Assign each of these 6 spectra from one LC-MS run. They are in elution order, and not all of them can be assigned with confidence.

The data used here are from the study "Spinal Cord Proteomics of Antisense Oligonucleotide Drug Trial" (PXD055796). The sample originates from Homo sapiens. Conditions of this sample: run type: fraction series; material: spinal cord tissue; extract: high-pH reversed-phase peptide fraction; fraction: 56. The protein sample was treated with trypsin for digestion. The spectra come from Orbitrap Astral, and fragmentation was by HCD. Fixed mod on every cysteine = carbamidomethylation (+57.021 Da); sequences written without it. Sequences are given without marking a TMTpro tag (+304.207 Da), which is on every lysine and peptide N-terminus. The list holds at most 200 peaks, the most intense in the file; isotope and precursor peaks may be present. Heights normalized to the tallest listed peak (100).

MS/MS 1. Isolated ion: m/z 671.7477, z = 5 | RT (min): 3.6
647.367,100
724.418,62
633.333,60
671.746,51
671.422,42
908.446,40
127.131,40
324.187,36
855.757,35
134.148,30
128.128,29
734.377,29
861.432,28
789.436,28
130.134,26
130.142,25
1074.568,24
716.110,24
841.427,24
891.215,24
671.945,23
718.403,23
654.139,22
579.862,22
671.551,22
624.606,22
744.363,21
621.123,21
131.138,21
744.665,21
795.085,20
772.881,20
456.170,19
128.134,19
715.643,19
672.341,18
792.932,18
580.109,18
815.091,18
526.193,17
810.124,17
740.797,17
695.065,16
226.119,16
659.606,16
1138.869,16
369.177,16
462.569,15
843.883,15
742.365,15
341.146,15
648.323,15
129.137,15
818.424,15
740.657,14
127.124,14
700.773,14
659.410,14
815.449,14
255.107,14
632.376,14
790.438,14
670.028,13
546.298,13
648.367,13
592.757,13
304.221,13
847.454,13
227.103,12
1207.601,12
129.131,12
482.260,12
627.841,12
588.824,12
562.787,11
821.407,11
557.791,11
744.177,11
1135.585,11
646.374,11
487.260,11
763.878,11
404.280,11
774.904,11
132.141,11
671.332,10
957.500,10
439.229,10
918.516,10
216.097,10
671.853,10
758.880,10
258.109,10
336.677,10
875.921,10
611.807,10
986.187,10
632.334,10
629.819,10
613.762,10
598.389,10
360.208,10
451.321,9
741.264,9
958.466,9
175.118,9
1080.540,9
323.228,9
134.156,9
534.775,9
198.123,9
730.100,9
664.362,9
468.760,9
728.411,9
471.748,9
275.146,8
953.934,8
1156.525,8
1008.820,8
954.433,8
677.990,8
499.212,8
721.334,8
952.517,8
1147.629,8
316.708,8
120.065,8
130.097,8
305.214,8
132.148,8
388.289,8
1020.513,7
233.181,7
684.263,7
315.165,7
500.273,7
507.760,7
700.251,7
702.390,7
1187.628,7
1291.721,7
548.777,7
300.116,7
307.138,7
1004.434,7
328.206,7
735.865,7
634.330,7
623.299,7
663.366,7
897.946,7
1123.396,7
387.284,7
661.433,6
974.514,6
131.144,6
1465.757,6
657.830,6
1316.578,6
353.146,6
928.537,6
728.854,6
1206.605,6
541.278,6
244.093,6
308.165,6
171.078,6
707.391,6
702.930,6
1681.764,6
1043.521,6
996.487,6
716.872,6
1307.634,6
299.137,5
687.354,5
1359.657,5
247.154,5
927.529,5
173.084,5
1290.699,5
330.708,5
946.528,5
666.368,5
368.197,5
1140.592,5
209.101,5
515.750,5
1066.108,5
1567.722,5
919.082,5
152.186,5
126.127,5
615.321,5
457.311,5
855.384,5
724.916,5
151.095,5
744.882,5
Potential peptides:
* VNEAAPEKPQDDSGTAGGISSTSASVNR picked at isotope +1 - strong, 90%
Modified residues: only the fixed ones | Molecular formula: C126[13C]14H231N37[15N]4O53 | Organism: Homo sapiens | Neutral mass: 3353.702 Da (M+1 peak)
What each peak is: 126.127 tag reporter, 127.124 tag reporter, 127.131 tag reporter, 128.128 tag reporter, 128.134 tag reporter, 129.131 tag reporter, 129.137 tag reporter, 130.134 tag reporter, 130.142 tag reporter, 131.138 tag reporter, 131.144 tag reporter, 132.141 tag reporter, 132.148 tag reporter, 134.148 tag reporter, 134.156 tag reporter, 175.118 y1, 305.214 cleaved tag, 308.165 y6-H2O(2+), 315.165 int(GGIS), 341.146 int(PQD), 369.177 int(EAAP), 404.280 b1, 456.170 int(PQDD), 546.298 y5, 615.321 y6-H2O, 633.333 y6, 634.330 y6 isotope, 647.367 b3, 648.367 b3 isotope, 718.403 b4, 724.418 b8(2+), 724.916 b8(2+) isotope, 734.377 y7, 789.436 b5, 790.438 b5 isotope, 821.407 y8, 855.757 y23(3+), 908.446 y9, 953.934 y20(2+), 954.433 y20(2+) isotope, 1074.568 b15(2+), 1135.585 y12, 1206.605 y13, 1207.601 y13 isotope, 1307.634 y14, 1681.764 y18

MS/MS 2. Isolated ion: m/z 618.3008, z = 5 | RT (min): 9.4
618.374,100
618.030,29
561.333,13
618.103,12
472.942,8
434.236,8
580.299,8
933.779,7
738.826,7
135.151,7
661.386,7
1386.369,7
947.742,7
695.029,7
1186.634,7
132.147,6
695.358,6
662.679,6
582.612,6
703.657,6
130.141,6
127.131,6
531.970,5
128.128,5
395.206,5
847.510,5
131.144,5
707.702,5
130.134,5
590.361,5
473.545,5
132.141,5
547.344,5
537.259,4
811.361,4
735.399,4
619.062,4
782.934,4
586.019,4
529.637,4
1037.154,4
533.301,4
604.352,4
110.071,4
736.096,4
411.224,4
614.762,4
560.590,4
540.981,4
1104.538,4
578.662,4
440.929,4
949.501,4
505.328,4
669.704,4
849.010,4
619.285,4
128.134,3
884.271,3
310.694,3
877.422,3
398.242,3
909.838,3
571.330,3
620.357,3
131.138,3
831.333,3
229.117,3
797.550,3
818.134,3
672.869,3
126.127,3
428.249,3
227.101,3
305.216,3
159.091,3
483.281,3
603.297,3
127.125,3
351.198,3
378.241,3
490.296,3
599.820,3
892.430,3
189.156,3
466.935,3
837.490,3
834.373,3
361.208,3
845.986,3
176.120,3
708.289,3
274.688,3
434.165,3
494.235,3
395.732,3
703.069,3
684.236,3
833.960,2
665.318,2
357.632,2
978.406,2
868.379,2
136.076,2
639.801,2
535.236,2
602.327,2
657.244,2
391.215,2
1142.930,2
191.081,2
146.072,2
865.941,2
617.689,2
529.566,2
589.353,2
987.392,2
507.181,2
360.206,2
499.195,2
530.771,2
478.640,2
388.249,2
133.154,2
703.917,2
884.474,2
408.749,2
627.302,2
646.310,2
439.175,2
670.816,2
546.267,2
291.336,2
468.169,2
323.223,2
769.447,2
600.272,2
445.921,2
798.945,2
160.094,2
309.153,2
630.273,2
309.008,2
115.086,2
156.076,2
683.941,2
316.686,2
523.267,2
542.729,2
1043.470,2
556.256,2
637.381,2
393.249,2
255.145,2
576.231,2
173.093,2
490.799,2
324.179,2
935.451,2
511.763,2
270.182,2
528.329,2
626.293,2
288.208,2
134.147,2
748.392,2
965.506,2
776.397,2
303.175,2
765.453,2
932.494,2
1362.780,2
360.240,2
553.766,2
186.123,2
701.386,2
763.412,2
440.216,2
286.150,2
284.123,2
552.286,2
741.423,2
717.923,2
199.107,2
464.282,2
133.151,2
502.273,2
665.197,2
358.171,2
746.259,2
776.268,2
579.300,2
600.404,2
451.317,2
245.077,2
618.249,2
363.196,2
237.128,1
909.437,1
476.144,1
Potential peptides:
* GAGAASSTDSLDTLSNGPEGCMVAVATSR picked at isotope +1 - weak, 60%
Neutral mass: 3086.468 Da (M+1 peak)
What each peak is: 126.127 tag reporter, 127.125 tag reporter, 127.131 tag reporter, 128.128 tag reporter, 128.134 tag reporter, 130.134 tag reporter, 130.141 tag reporter, 131.138 tag reporter, 131.144 tag reporter, 132.141 tag reporter, 132.147 tag reporter, 133.151 tag reporter, 133.154 tag reporter, 134.147 tag reporter, 135.151 tag reporter, 305.216 cleaved tag, 363.196 y3, 434.236 y4, 490.296 b3, 533.301 y5, 561.333 b4, 618.103 parent(5+), 701.386 b6-H2O

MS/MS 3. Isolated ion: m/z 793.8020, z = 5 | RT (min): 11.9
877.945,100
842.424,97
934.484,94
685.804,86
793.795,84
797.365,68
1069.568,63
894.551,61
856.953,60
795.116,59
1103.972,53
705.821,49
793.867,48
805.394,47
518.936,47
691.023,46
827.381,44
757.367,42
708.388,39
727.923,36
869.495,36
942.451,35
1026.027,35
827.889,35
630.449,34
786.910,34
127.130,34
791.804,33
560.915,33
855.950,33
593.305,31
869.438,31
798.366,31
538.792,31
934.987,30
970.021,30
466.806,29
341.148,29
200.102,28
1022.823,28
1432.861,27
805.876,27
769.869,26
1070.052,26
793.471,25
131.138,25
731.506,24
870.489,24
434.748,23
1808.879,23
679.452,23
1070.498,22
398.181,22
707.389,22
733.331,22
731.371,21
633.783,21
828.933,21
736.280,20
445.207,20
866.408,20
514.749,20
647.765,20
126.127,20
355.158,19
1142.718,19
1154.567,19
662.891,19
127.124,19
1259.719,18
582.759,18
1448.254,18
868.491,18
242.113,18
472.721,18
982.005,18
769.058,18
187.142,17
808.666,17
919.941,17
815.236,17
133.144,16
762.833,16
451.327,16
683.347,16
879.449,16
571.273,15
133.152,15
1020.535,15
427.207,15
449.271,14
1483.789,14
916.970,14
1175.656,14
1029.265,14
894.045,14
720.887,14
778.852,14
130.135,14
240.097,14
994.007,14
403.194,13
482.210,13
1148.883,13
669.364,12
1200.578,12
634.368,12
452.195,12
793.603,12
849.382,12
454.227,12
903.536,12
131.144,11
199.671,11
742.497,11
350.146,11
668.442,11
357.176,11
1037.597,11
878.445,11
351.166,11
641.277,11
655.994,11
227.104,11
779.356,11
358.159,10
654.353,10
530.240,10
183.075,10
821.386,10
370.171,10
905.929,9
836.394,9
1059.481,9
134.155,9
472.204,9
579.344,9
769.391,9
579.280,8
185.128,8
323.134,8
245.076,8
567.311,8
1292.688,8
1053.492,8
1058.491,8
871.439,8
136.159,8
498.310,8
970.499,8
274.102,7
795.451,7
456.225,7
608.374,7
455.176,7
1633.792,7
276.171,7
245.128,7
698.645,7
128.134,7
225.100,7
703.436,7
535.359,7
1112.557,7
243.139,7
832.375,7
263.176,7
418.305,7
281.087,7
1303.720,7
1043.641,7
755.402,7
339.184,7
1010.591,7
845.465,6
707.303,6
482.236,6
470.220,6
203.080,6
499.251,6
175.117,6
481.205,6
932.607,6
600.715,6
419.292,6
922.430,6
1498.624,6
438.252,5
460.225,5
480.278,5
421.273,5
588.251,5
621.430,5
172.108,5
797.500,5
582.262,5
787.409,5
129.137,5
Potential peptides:
* IVITGDGDIDHDQALAQ[Deamidated]AIREAREQHPDMSVTR picked at isotope +2 - very weak, 35%
* IVITGDGDIDHDQALAQAIREAREQHPDMSVTR picked at isotope +3 - very weak, 25%
* IVITGDGDIDHDQALAQAIREAREQ[Deamidated]HPDMSVTR picked at isotope +2 - very weak, 25%
A deamidated peptide is hard to tell from a heavier isotope of the unmodified one.
Organism: Homo sapiens | Neutral mass: 3963.974 Da (M+2 peak)
What each peak is (best match): 126.127 tag reporter, 127.124 tag reporter, 127.130 tag reporter, 128.134 tag reporter, 129.137 tag reporter, 130.135 tag reporter, 131.138 tag reporter, 131.144 tag reporter, 133.144 tag reporter, 133.152 tag reporter, 134.155 tag reporter, 175.117 y1, 274.102 int(TGD), 276.171 y2, 350.146 int(HPD), 403.194 y7(2+), 418.305 b1, 481.205 int(DIDH), 571.273 y14(3+), 593.305 y5, 630.449 b3, 720.887 b11(2+), 731.506 b4, 769.869 y13-NH3(2+), 805.394 y7, 842.424 b13(2+), 869.438 b14-NH3(2+), 877.945 b14(2+), 878.445 b14(2+) isotope, 903.536 b6, 934.484 b15(2+), 934.987 b15(2+) isotope, 942.451 y8, 970.021 b16(2+), 1026.027 b17-NH3(2+), 1053.492 y9-NH3, 1070.052 b18(2+), 1070.498 y9, 1303.720 b10

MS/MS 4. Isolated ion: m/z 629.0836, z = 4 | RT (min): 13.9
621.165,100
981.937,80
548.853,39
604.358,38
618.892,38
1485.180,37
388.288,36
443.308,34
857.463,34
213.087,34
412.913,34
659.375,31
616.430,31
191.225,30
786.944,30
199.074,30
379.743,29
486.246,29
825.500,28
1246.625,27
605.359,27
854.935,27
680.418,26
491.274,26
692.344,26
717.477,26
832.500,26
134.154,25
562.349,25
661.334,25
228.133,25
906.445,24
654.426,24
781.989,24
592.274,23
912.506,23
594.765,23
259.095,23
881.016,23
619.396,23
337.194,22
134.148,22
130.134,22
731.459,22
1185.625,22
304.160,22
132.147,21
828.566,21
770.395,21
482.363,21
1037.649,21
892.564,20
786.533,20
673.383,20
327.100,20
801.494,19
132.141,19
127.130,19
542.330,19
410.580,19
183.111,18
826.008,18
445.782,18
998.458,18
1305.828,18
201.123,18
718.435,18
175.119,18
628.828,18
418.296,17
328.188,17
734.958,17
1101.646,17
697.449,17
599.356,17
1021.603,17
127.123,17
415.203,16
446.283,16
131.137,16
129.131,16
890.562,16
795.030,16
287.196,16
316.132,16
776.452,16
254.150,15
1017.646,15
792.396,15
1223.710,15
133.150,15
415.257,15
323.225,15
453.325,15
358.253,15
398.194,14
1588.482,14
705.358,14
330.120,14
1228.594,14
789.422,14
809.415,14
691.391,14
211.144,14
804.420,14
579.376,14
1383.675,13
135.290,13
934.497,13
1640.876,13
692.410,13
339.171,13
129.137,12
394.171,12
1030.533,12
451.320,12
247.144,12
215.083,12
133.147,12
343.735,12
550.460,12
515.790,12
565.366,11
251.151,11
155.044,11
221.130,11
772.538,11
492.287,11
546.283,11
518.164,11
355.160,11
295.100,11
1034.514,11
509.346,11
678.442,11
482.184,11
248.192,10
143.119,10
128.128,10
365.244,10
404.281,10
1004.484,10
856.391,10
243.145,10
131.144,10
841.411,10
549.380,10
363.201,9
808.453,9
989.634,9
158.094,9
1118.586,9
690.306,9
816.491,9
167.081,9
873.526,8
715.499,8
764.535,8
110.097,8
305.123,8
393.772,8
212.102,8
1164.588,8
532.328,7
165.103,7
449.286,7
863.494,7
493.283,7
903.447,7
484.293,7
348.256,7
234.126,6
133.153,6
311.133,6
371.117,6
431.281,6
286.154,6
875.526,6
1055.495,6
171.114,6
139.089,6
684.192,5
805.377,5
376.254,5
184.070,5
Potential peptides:
* ADLSIPDLHEIVTEELEER picked at isotope +1 - weak, 60%
Neutral mass: 2512.305 Da (M+1 peak)
What each peak is: 127.123 tag reporter, 127.130 tag reporter, 128.128 tag reporter, 129.131 tag reporter, 129.137 tag reporter, 130.134 tag reporter, 131.137 tag reporter, 131.144 tag reporter, 132.141 tag reporter, 132.147 tag reporter, 133.147 tag reporter, 133.150 tag reporter, 133.153 tag reporter, 134.148 tag reporter, 134.154 tag reporter, 158.094 y1-NH3, 175.119 y1, 286.154 y2-H2O, 304.160 y2, 348.256 a1, 376.254 b1, 394.171 y6-NH3(2+), 491.274 b2, 546.283 y4, 604.358 b3, 605.359 b3 isotope, 628.828 parent(4+), 673.383 b4-H2O, 691.391 b4, 692.344 y11(2+), 854.935 y14(2+), 1004.484 y8, 1228.594 y10-H2O, 1246.625 y10, 1383.675 y11

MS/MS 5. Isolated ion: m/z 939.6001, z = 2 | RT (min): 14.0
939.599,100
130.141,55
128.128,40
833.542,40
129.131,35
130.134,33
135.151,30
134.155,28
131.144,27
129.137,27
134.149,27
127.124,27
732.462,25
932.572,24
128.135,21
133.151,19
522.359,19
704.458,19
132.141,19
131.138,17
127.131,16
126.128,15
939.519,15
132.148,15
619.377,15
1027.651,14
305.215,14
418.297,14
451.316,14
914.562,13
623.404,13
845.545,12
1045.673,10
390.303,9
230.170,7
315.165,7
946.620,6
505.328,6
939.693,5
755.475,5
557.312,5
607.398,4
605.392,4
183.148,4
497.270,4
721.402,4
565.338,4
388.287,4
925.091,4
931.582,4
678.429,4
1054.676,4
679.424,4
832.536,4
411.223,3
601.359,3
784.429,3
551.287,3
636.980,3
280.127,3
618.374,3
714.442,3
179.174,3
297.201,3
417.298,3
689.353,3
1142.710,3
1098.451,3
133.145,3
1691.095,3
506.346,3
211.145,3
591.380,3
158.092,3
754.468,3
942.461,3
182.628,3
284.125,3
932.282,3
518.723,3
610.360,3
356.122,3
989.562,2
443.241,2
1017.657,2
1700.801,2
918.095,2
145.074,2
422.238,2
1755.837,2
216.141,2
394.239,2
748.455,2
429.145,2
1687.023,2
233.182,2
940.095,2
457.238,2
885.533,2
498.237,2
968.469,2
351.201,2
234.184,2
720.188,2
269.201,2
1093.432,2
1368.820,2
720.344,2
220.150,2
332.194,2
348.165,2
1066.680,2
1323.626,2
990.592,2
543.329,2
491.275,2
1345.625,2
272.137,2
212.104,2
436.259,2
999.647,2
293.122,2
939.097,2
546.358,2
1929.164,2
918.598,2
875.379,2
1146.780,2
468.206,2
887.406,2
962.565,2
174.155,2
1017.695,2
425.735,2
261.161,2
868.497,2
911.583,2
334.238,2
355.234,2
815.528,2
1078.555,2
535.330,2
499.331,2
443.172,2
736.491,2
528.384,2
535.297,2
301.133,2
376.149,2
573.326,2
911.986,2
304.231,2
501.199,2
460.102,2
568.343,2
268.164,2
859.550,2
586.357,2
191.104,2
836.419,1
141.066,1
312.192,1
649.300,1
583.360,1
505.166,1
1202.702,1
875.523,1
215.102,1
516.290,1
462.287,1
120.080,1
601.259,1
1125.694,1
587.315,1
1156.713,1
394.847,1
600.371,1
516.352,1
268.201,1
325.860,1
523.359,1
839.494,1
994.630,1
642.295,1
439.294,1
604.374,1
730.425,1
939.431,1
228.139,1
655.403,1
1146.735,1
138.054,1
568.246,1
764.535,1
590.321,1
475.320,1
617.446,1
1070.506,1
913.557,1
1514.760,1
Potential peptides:
* ISNILSLPITAK - very strong, 99%
Modified residues: only the fixed ones | Molecular formula: C74[13C]14H154N16[15N]4O23 | Organism: Homo sapiens | Neutral mass: 1877.186 Da
What each peak is: 126.128 tag reporter, 127.124 tag reporter, 127.131 tag reporter, 128.128 tag reporter, 128.135 tag reporter, 129.131 tag reporter, 129.137 tag reporter, 130.134 tag reporter, 130.141 tag reporter, 131.138 tag reporter, 131.144 tag reporter, 132.141 tag reporter, 132.148 tag reporter, 133.145 tag reporter, 133.151 tag reporter, 134.149 tag reporter, 134.155 tag reporter, 135.151 tag reporter, 183.148 int(LP-CO), 211.145 int(LP), 305.215 cleaved tag, 312.192 int(PIT), 315.165 int(SNI), 390.303 a1, 418.297 b1, 451.316 y1, 505.328 b2, 522.359 y2, 523.359 y2 isotope, 591.380 a3, 601.359 b3-H2O, 605.392 y3-H2O, 619.377 b3, 623.404 y3, 678.429 y10-H2O(2+), 704.458 a4, 714.442 b4-H2O, 732.462 b4, 736.491 y4, 815.528 y5-H2O, 833.542 y5, 845.545 b5, 914.562 b6-H2O, 932.572 b6, 939.599 parent(2+), 940.095 parent(2+) isotope, 946.620 y6, 1017.657 a7, 1027.651 b7-H2O, 1045.673 b7, 1125.694 b8-NH3, 1142.710 b8, 1146.735 y8

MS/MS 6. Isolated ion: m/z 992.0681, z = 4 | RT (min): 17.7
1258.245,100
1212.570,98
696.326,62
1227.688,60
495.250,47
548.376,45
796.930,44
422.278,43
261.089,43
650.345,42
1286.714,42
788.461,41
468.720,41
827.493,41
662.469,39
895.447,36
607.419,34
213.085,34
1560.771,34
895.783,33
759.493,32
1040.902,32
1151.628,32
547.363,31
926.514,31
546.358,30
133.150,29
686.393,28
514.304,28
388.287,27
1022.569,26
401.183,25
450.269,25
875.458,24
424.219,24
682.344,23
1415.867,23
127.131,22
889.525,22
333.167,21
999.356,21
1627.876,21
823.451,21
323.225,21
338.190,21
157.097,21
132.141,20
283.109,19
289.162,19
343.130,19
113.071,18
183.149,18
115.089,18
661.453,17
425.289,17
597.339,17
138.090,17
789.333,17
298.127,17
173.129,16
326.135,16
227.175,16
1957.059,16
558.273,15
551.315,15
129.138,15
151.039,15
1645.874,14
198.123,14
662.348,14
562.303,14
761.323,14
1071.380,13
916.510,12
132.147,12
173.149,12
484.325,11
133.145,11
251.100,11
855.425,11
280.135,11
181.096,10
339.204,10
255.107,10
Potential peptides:
* LQPPSGTELSPFSPIQPPAAITQVMLLANPLK picked at isotope +1 - weak, 60%
Neutral mass: 3964.243 Da (M+1 peak)
What each peak is: 127.131 tag reporter, 129.138 tag reporter, 132.141 tag reporter, 132.147 tag reporter, 133.145 tag reporter, 133.150 tag reporter, 546.358 b2, 547.363 b2 isotope, 661.453 y3, 827.493 b5, 1227.688 b9, 1627.876 b13-H2O, 1645.874 b13